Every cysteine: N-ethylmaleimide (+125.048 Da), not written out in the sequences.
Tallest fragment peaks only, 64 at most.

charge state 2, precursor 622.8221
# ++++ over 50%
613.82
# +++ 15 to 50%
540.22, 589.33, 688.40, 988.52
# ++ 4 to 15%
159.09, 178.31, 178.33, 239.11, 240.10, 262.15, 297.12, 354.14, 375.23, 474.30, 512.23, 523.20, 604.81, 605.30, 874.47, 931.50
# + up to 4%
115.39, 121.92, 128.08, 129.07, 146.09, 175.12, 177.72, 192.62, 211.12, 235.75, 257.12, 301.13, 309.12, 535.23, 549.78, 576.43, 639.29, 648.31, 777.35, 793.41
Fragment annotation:
mz,ion
175.12,y1 +R
262.15,y2 +S
375.23,y3 +I
474.30,y4 +V
589.33,y5 +D
688.40,y6 +V
874.47,y7 +W
931.50,y8 +G
988.52,y9 +G
257.12,b2 +QQ
549.78,y10-H2O^2
239.11,b2-H2O
240.10,b2-NH3
297.12,b3-NH3
354.14,b4-NH3
540.22,b5-NH3
639.29,b6-NH3
613.82,p-H2O^2
301.13,internal GGW
159.09,imm(W)
Shortlist:
1) QQGGWVDVISR (99%)
Calculated monoisotopic mass: 1243.6309 Da
Precursor error: -1.0 ppm
Backbone bonds with an ion: 9 of 10
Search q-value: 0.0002
Observed mass: 1243.630 Da
Order not shown by the fragments: none

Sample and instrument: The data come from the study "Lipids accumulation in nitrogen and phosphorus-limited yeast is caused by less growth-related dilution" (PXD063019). Organisms in this study: Yarrowia lipolytica and Rhodotorula toruloides. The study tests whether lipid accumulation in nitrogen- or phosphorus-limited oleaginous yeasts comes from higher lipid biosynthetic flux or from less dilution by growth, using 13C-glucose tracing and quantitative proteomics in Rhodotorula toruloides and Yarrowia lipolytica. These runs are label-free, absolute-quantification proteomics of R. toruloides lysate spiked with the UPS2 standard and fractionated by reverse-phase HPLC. Conditions of this sample: strain: IFO0880; material: cells; method: label-free data-dependent acquisition, Orbitrap Fusion Lumos. Cleavage enzyme: trypsin. Note that fragmentation was by HCD.